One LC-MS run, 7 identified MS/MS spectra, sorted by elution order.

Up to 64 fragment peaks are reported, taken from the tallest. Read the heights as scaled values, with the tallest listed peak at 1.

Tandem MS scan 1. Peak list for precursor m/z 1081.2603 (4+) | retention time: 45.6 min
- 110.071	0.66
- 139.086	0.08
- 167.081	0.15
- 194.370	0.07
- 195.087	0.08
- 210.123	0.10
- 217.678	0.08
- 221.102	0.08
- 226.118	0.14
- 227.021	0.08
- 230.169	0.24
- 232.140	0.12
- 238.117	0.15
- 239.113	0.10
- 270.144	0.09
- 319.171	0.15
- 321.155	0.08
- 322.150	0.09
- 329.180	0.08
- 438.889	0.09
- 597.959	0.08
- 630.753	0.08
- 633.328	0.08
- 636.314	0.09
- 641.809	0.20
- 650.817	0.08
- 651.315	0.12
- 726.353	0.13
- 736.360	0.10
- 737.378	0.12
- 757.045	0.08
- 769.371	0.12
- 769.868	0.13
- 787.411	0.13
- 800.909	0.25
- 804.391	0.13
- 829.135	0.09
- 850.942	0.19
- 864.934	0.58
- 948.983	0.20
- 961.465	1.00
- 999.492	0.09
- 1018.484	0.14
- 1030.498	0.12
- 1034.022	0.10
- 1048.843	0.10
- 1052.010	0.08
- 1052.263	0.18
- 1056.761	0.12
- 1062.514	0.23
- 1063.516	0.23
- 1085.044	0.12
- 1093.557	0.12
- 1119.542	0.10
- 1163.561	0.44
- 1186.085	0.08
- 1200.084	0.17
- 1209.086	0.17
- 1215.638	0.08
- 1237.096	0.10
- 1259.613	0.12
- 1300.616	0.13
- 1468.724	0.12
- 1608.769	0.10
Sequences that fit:
1. (tmt)-TQSEESRPQSLQQPATSTTETPAS(ph)PAHTTPQTQSTSGR isolated at M+2, probability 0.85
2. anything else, probability 0.15
Cleavages seen: 14 of 37
Peak identities:
m/z 961.465: y9
m/z 110.071: immonium H
m/z 864.934: b13^2
m/z 1163.561: y11
m/z 800.909: b12^2
m/z 230.169: tag ion
m/z 1063.516: y10 isotope
m/z 1062.514: y10
m/z 948.983: b15^2
m/z 641.809: y12-18^2
m/z 1200.084: b20-17^2
m/z 319.171: y3
m/z 226.118: PQ internal
m/z 726.353: y14-17^2
m/z 769.868: y15-98^2 isotope
m/z 1300.616: y12
m/z 804.391: b5
m/z 769.371: y15-98^2
m/z 1468.724: y14
m/z 232.140: y2
m/z 1093.557: b18^2
m/z 1030.498: b7-17
m/z 651.315: y12^2 isotope
m/z 1085.044: b18-17^2
m/z 239.113: HT internal
m/z 1034.022: b17-18^2
m/z 1608.769: y16-98
m/z 736.360: y7
m/z 270.144: PAT internal
m/z 999.492: b16^2
m/z 650.817: y12^2
m/z 329.180: QSL internal
m/z 221.102: HT-18 internal

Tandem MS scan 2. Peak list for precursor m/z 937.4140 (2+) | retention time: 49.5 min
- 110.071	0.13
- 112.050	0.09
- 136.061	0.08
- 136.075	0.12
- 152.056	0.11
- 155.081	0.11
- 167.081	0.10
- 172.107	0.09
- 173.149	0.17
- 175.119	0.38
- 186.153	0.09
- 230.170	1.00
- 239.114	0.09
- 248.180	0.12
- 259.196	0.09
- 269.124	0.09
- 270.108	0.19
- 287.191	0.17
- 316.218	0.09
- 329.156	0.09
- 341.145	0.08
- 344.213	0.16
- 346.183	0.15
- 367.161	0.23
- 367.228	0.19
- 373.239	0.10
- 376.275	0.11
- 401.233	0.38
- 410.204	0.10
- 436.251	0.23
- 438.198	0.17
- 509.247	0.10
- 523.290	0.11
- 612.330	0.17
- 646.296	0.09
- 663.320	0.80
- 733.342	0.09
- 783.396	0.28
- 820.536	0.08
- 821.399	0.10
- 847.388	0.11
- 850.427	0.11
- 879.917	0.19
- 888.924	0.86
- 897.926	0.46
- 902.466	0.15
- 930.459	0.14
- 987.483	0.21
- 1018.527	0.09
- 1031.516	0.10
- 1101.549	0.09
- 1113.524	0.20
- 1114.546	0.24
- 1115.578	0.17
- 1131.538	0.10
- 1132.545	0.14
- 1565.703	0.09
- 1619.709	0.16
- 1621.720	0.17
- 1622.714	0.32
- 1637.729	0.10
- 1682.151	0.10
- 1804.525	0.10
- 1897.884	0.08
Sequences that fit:
1. (tmt)-GGGPGGGNFGGS(ph)PGYGGGR, probability 0.99
Error: +1.4 ppm | Cleavages seen: 11 of 18
Peak identities:
m/z 230.170: tag ion
m/z 663.320: y7
m/z 175.119: y1
m/z 401.233: b3
m/z 783.396: b8
m/z 987.483: b10
m/z 1113.524: b12-98
m/z 287.191: b1
m/z 612.330: b6
m/z 344.213: b2
m/z 346.183: y4
m/z 902.466: a9
m/z 930.459: b9
m/z 136.075: immonium Y
m/z 373.239: a3
m/z 509.247: y5
m/z 316.218: a2
m/z 329.156: y4-17
m/z 646.296: y7-17
m/z 269.124: GGPG internal
m/z 259.196: a1

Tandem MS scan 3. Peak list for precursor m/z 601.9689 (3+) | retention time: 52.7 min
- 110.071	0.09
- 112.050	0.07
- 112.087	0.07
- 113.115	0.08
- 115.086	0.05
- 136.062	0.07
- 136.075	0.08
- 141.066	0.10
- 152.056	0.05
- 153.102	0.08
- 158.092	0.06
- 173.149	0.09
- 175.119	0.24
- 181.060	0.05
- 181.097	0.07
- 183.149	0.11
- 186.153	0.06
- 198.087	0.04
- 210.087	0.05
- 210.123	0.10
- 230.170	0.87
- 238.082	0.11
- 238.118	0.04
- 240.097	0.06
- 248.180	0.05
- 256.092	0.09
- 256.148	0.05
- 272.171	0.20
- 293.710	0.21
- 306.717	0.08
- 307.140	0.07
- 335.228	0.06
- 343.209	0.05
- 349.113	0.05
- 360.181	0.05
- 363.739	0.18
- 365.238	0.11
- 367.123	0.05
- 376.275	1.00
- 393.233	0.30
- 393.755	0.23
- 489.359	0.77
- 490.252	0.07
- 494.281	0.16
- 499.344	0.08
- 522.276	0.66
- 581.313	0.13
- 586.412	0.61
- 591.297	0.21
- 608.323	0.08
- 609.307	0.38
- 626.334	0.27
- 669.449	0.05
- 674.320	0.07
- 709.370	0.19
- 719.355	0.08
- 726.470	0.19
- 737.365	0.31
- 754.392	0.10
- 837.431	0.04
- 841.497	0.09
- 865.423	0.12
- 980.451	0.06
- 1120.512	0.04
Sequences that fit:
1. (tmt)-YESQQN(deam)GT(ph)PLK(tmt), probability 0.90
Error: -0.5 ppm | Cleavages seen: 9 of 10
Peak identities:
m/z 376.275: y1
m/z 230.170: tag ion
m/z 489.359: y2
m/z 522.276: b2
m/z 586.412: y3
m/z 609.307: b3
m/z 737.365: b4
m/z 393.233: b1
m/z 293.710: y3^2
m/z 591.297: b3-18
m/z 726.470: y5-98
m/z 709.370: a4
m/z 363.739: y5-98^2
m/z 494.281: a2
m/z 581.313: a3
m/z 865.423: b5
m/z 365.238: a1
m/z 841.497: y6-98
m/z 719.355: b4-18
m/z 136.075: immonium Y
m/z 980.451: b6
m/z 335.228: y4-98^2
m/z 669.449: y4-98
m/z 837.431: a5
m/z 1120.512: b8-98

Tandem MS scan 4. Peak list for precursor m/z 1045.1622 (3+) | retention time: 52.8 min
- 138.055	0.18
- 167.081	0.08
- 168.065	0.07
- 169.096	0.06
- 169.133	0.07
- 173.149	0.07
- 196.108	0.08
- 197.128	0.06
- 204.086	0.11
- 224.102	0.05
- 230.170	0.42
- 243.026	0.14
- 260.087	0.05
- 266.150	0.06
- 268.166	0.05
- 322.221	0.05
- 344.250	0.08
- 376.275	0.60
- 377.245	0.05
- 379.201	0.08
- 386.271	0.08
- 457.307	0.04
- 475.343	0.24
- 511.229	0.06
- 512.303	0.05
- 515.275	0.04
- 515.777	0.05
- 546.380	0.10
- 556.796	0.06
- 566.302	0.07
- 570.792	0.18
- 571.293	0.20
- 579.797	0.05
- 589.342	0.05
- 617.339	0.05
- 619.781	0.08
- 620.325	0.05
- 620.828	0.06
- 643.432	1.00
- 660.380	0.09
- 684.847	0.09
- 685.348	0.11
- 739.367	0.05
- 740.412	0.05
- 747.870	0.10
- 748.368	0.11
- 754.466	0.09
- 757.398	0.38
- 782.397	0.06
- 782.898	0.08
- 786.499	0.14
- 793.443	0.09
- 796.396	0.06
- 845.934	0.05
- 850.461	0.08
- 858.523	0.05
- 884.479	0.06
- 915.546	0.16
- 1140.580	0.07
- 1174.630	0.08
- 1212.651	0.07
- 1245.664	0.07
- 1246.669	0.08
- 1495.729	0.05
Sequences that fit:
1. (tmt)-RAC(cam)AS(ph)PSAQVEGS(ph)PVAGSDGSQPAVK(tmt) isolated at M+2, probability 0.98
Cleavages seen: 12 of 25
Peak identities:
m/z 643.432: y4
m/z 376.275: y1
m/z 230.170: tag ion
m/z 757.398: b5-98
m/z 475.343: y2
m/z 571.293: b9-98^2 isotope
m/z 570.792: b9-98^2
m/z 915.546: y7
m/z 685.348: b11-98^2 isotope
m/z 546.380: y3
m/z 754.466: y5-17
m/z 684.847: b11-98^2
m/z 1174.630: y10
m/z 386.271: b1
m/z 379.201: b5-98^2
m/z 619.781: b9^2
m/z 1246.669: y11 isotope
m/z 169.133: PV-28 internal
m/z 1140.580: b9-98
m/z 1245.664: y11
m/z 620.828: b10-98^2 isotope
m/z 169.096: PA internal
m/z 511.229: b7-18^2
m/z 197.128: PV internal
m/z 858.523: y6
m/z 260.087: GSD internal
m/z 322.221: y4^2
m/z 620.325: b10-98^2
m/z 617.339: b3
m/z 268.166: PVA internal
m/z 589.342: a3
m/z 457.307: b2

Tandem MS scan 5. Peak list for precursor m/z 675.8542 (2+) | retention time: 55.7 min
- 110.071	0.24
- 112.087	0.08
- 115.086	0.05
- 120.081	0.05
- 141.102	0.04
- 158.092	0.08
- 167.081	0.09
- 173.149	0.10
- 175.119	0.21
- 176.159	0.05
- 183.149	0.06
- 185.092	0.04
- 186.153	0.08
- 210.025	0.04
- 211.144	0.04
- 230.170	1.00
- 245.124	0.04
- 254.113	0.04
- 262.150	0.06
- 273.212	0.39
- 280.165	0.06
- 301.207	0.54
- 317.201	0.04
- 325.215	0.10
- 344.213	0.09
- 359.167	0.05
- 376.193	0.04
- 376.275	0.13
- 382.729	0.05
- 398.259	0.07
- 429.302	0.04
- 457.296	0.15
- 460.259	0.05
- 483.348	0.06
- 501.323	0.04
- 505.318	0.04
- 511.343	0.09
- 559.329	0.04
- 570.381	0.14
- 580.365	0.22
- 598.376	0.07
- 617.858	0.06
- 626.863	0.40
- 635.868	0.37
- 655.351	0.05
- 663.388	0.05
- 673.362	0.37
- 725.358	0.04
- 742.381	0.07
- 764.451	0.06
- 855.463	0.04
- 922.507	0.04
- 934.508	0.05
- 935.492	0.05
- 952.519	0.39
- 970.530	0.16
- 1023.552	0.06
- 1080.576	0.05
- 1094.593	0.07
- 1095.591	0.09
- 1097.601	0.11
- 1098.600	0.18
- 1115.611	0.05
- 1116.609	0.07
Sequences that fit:
1. (tmt)-APLS(ph)PSLNSR, probability 0.95
Error: +2.3 ppm | Cleavages seen: 7 of 9
Peak identities:
m/z 230.170: tag ion
m/z 301.207: b1
m/z 626.863: p-98^2
m/z 952.519: y9-98
m/z 273.212: a1
m/z 673.362: y6
m/z 580.365: b4-98
m/z 175.119: y1
m/z 167.081: PS-18 internal
m/z 511.343: b3
m/z 112.087: immonium R-17
m/z 158.092: y1-17
m/z 742.381: y7-98
m/z 398.259: b2
m/z 183.149: PL-28 internal
m/z 262.150: y2
m/z 483.348: a3
m/z 764.451: b6-98
m/z 359.167: y3-17
m/z 655.351: y6-18
m/z 376.193: y3
m/z 855.463: y8-98
m/z 185.092: PS internal
m/z 245.124: y2-17
m/z 211.144: PL internal

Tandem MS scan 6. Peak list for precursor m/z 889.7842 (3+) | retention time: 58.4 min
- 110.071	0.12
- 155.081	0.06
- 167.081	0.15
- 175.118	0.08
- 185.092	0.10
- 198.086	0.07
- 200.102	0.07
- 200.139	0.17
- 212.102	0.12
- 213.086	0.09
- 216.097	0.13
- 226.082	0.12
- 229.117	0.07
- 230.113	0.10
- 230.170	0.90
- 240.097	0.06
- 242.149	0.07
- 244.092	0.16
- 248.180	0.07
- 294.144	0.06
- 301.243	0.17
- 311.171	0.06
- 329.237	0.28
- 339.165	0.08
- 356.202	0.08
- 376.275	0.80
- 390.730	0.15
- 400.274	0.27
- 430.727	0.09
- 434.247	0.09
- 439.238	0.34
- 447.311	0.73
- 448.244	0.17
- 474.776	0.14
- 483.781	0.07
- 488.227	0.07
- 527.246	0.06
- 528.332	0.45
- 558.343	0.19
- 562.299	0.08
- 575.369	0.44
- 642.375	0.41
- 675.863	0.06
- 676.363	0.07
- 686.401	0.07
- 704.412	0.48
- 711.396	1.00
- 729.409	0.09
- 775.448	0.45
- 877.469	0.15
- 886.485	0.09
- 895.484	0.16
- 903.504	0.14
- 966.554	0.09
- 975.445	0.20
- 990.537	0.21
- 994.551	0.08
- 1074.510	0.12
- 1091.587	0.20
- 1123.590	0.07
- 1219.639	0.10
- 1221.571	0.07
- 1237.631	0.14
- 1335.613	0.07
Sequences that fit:
1. (tmt)-VAQNS(ph)PSVENIQTSQAEQAK(tmt), probability 0.99
Error: -0.4 ppm | Cleavages seen: 15 of 19
Peak identities:
m/z 711.396: b5-98
m/z 230.170: tag ion
m/z 376.275: y1
m/z 447.311: y2
m/z 704.412: y4
m/z 528.332: b3
m/z 775.448: y5
m/z 575.369: y3
m/z 642.375: b4
m/z 329.237: b1
m/z 400.274: b2
m/z 990.537: y7
m/z 975.445: b7-18
m/z 1091.587: y8
m/z 558.343: y3-17
m/z 301.243: a1
m/z 895.484: b7-98
m/z 244.092: EN internal
m/z 167.081: PS-18 internal
m/z 1237.631: b10-98
m/z 903.504: y6
m/z 216.097: SQ internal
m/z 226.082: EN-18 internal
m/z 212.102: QT-18 internal
m/z 1074.510: b8-18
m/z 185.092: PS internal
m/z 1219.639: y9
m/z 230.113: QT internal
m/z 886.485: y6-17
m/z 994.551: b8-98
m/z 686.401: y4-18
m/z 229.117: VE internal
m/z 1123.590: b9-98
m/z 1335.613: b10
m/z 198.086: SQ-18 internal
m/z 242.149: IQ internal
m/z 1221.571: b9
m/z 200.102: AQ internal
m/z 527.246: PSVEN internal

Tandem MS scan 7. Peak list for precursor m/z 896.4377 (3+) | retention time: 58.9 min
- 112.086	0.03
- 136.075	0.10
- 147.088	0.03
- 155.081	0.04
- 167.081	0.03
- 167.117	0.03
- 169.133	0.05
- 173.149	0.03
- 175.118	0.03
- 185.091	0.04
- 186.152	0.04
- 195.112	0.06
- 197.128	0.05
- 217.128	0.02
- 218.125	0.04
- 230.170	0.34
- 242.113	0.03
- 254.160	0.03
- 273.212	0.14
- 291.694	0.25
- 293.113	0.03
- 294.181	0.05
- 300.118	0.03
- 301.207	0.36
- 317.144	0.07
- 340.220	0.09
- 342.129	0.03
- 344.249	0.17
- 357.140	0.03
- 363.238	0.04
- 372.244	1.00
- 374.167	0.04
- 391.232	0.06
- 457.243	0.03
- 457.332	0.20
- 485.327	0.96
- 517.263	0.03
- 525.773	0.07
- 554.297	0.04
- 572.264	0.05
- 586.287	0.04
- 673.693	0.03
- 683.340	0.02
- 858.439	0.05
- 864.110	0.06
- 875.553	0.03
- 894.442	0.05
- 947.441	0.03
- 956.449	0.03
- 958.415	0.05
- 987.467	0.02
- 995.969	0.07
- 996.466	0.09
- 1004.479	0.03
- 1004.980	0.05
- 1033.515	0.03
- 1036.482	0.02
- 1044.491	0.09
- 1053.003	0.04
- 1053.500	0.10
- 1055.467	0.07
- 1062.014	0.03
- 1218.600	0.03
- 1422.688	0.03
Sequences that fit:
1. (tmt)-AAIPPPVYEEQDRPRS(ph)PTGPSN, probability 0.95
Error: -1.6 ppm | Cleavages seen: 7 of 21
Peak identities:
m/z 372.244: b2
m/z 485.327: b3
m/z 301.207: b1
m/z 230.170: tag ion
m/z 457.332: a3
m/z 344.249: a2
m/z 273.212: a1
m/z 136.075: immonium Y
m/z 525.773: y10-98^2
m/z 317.144: y3
m/z 195.112: PP internal
m/z 391.232: PPPV internal
m/z 294.181: PPV internal
m/z 1004.980: y18-98^2 isotope
m/z 169.133: PV-28 internal
m/z 197.128: PV internal
m/z 572.264: y6
m/z 894.442: y9-98
m/z 155.081: GP internal
m/z 185.091: PS internal
m/z 374.167: y4
m/z 586.287: PPVYE internal
m/z 554.297: PPPVY internal
m/z 1053.003: y19-98^2
m/z 167.117: PP-28 internal
m/z 254.160: RP internal
m/z 242.113: GPS internal
m/z 875.553: b7
m/z 300.118: y3-17
m/z 357.140: y4-17
m/z 1004.479: y18-98^2
m/z 457.243: PPVY internal
m/z 112.086: immonium R-17
m/z 293.113: YE internal
m/z 167.081: PS-18 internal
m/z 683.340: PPPVYE internal

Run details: The material is from Homo sapiens. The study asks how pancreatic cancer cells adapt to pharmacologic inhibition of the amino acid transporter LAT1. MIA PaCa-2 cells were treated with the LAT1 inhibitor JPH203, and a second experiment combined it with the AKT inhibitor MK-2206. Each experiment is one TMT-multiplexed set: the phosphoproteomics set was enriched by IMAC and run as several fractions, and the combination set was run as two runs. Proteins were cut into peptides with trypsin. Instrument | Q Exactive.